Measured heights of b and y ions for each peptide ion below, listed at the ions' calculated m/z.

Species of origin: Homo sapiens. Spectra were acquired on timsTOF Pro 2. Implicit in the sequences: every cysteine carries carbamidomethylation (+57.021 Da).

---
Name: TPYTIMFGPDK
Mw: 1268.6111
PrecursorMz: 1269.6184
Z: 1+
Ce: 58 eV
peakList:
  707.34: 999  # b6
  359.19: 738  # y3
  362.17: 552  # b3
  563.28: 507  # y5
  694.32: 507  # y6
  416.21: 470  # y4
  1168.57: 455  # y10
  1123.51: 418  # b10
  911.43: 410  # b8
  1071.52: 410  # y9
  463.22: 403  # b4
  807.41: 395  # y7
  576.30: 365  # b5
  854.41: 89  # b7
  908.45: 75  # y8

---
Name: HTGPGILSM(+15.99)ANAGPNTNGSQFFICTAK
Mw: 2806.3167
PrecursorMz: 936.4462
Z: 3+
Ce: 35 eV
peakList:
  739.38: 999  # y6
  583.78: 781  # b12++
  479.23: 717  # y4
  717.84: 629  # b15++
  792.88: 606  # y14++
  1123.02: 541  # y21++
  897.42: 486  # b19++
  592.31: 449  # y5
  687.33: 449  # y12++
  1166.56: 430  # b12
  1034.98: 416  # b21++
  563.29: 398  # b6
  660.82: 347  # b14++
  913.93: 342  # y17++
  548.27: 338  # b11++
  636.81: 338  # y11++
  768.37: 305  # b16++
  856.91: 291  # y16++
  676.38: 287  # b7
  886.45: 287  # y7
  1373.65: 278  # y12
  1014.51: 273  # y8
  1022.96: 273  # y19++
  853.90: 268  # b18++
  1285.11: 268  # y25++
  612.30: 264  # b13++
  821.39: 259  # y15++
  961.44: 259  # b20++
  825.39: 250  # b17++
  1223.58: 250  # b13
  1101.54: 240  # y9
  1272.60: 240  # y11
  1066.48: 217  # y20++
  910.45: 204  # b9
  1165.06: 199  # b23++
  319.20: 194  # y3
  949.45: 194  # y18++
  1245.07: 194  # b24++
  1108.51: 176  # b22++
  1256.60: 176  # y24++
  1158.56: 171  # y10
  981.48: 166  # b10
  763.41: 134  # b8
  1295.59: 116  # b25++
  1331.11: 51  # b26++
  1095.53: 46  # b11

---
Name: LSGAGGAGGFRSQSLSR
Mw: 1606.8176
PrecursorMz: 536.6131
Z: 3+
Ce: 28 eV
peakList:
  704.36: 999  # y15++
  747.87: 700  # y16++
  640.33: 319  # y13++
  583.31: 210  # y11++
  675.85: 141  # y14++
  417.23: 113  # y7++
  519.28: 105  # y9++
  611.82: 94  # y12++
  386.20: 92  # b5
  677.36: 78  # y6
  628.30: 75  # b9
  375.24: 73  # y3
  547.79: 73  # y10++
  329.18: 70  # b4
  466.24: 67  # b11++
  514.26: 64  # b7
  258.14: 55  # b3
  1018.51: 46  # b12
  462.27: 40  # y4
  1233.60: 13  # b14

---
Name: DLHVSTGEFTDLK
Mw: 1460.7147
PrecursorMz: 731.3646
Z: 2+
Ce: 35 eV
peakList:
  366.18: 999  # b3
  260.20: 945  # y2
  809.40: 725  # y7
  1096.55: 571  # y10
  465.25: 494  # b4
  653.33: 446  # b6
  752.38: 375  # y6
  1202.53: 375  # b11
  839.39: 357  # b8
  910.45: 345  # y8
  476.27: 327  # y4
  997.48: 327  # y9
  1233.61: 274  # y11
  375.22: 262  # y3
  710.35: 256  # b7
  623.34: 238  # y5
  986.46: 208  # b9
  1315.62: 155  # b12
  1087.51: 65  # b10

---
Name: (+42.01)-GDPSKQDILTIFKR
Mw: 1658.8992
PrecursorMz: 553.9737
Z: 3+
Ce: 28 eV
peakList:
  664.41: 999  # y5
  770.33: 694  # b7
  563.37: 593  # y4
  777.50: 593  # y6
  723.43: 476  # y12++
  450.28: 449  # y3
  332.71: 436  # y5++
  674.90: 380  # y11++
  1097.55: 340  # b10
  743.40: 336  # b13++
  282.19: 327  # y4++
  442.21: 275  # b8++
  385.67: 266  # b7++
  655.30: 262  # b6
  883.42: 262  # b8
  996.50: 214  # b9
  567.34: 201  # y9++
  780.94: 161  # y13++
  527.25: 131  # b5
  890.58: 113  # y7
  1133.67: 44  # y9

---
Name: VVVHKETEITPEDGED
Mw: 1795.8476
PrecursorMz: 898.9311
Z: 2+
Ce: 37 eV
peakList:
  661.23: 999  # y6
  762.28: 546  # y7
  1136.63: 324  # b10
  922.50: 222  # b8
  1362.59: 194  # y12
  564.18: 92  # y5
  1035.58: 92  # b9

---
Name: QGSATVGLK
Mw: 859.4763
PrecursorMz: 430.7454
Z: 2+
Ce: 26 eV
peakList:
  317.22: 999  # y3
  517.33: 613  # y5
  588.37: 567  # y6
  675.40: 486  # y7
  416.29: 405  # y4
  732.43: 310  # y8
  273.12: 141  # b3
  260.20: 85  # y2
  714.38: 85  # b8
  344.16: 69  # b4
  544.27: 55  # b6
  445.20: 54  # b5
  601.29: 49  # b7

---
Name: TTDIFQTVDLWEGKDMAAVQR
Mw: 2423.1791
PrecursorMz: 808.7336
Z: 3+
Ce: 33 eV
peakList:
  1111.55: 999  # y19++
  809.41: 834  # y14++
  923.96: 696  # y16++
  997.49: 696  # y17++
  552.78: 655  # y10++
  759.87: 599  # y13++
  976.46: 599  # b17++
  488.26: 586  # y9++
  431.21: 565  # b4
  859.93: 565  # y15++
  578.28: 510  # b5
  975.50: 475  # y9
  318.13: 393  # b3
  706.34: 386  # b6
  1021.48: 358  # b9
  645.82: 338  # y11++
  544.32: 324  # y5
  675.36: 317  # y6
  402.25: 255  # y3
  1054.04: 255  # y18++
  790.39: 186  # y7
  1290.63: 186  # y11
  807.39: 76  # b7
  906.46: 76  # b8
  1104.55: 76  # y10
  1134.57: 76  # b10